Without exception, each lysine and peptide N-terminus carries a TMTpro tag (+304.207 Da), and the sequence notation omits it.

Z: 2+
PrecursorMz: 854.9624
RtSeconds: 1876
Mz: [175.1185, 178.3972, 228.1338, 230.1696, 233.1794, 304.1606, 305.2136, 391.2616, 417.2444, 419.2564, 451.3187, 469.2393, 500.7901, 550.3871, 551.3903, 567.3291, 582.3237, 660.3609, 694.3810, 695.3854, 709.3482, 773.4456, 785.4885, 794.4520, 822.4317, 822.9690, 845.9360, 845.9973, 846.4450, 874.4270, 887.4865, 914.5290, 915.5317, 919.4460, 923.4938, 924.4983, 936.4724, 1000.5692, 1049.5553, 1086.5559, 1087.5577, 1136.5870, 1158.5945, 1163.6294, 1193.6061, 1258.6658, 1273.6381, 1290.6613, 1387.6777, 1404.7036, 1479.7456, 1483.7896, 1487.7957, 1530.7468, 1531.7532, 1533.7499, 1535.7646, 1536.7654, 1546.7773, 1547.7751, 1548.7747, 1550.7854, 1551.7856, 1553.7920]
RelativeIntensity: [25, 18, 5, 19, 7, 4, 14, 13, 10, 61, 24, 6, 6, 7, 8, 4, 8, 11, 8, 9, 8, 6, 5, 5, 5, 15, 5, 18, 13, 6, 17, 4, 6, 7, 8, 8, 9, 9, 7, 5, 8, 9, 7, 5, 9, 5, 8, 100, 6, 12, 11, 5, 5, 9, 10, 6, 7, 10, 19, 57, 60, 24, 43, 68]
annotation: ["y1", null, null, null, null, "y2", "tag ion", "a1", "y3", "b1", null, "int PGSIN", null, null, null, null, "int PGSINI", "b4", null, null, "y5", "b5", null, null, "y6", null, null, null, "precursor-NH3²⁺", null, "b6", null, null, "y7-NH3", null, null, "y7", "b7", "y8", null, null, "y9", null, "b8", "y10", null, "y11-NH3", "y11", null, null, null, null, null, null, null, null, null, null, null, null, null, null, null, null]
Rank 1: NPGSINIYEIER
Match confidence: confident, 99%
Mods: only the fixed ones
Elemental formula: C69[13C]7H122N18[15N]2O24
Calculated monoisotopic mass: 1707.9116 Da
Mass error: -0.8 ppm
Intensity explained: 39%
Protein: Eukaryotic translation initiation factor 3 subunit I (TIF34, P40217)
Location: 118-129
Species: Saccharomyces cerevisiae
Neutral mass: 1707.910 Da

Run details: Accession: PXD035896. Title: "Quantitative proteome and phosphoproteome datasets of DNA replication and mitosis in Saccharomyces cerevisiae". Sample: Saccharomyces cerevisiae. Digestion of the proteins employed trypsin. Method used for fragmentation: HCD.